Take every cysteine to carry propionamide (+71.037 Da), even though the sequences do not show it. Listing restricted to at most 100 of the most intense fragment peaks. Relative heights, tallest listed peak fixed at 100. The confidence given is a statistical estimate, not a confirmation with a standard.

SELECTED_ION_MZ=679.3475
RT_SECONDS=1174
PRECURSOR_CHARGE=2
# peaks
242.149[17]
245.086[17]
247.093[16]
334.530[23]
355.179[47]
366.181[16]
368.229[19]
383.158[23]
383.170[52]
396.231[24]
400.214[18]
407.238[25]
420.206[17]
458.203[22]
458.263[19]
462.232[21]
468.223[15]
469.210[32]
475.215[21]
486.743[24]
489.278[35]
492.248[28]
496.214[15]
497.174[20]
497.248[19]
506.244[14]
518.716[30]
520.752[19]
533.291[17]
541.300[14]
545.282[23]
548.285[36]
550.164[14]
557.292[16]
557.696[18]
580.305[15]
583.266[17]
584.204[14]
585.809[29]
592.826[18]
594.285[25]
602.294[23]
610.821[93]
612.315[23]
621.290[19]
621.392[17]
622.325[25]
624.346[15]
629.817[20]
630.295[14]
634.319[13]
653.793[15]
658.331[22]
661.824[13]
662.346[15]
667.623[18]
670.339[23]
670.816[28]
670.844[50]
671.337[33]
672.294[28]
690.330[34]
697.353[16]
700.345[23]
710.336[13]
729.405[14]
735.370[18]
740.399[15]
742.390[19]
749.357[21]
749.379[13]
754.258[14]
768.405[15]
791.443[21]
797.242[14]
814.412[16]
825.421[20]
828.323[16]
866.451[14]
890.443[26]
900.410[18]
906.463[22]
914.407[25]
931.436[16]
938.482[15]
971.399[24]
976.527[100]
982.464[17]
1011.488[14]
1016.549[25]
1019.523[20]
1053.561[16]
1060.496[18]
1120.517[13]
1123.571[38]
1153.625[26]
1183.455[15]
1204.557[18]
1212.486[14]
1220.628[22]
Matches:
  HPAGGLYAVGSNSK, 99%
Modifications: none
Formula: C59H92N18O19
Calculated mass: 1356.6786 Da
Mass error: +1.4 ppm
Intensity explained: 19%
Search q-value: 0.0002
Cleavage: one end was not made by the enzyme
Order not shown by the fragments: A3-G5, A8-V9, S11-K14
Fragment ions:
610.821 → y13++
670.844 → parent-NH3++
1123.571 → y12
492.248 → y5
670.339 → parent-H2O++
602.294 → y13-NH3++
1220.628 → y13
462.232 → b10++
475.215 → y5-NH3
825.421 → y8
420.206 → b5
533.291 → b6
938.482 → y9
662.346 → y7
866.451 → b9
749.379 → b8-H2O

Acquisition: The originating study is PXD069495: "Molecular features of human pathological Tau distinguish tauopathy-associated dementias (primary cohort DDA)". This one is from Homo sapiens. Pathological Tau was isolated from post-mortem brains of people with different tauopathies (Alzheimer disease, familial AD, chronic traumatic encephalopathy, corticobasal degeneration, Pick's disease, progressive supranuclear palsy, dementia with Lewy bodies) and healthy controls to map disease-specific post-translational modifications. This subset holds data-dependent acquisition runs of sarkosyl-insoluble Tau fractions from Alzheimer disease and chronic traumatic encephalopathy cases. The enzyme used for digestion was trypsin. Measured on timsTOF Pro.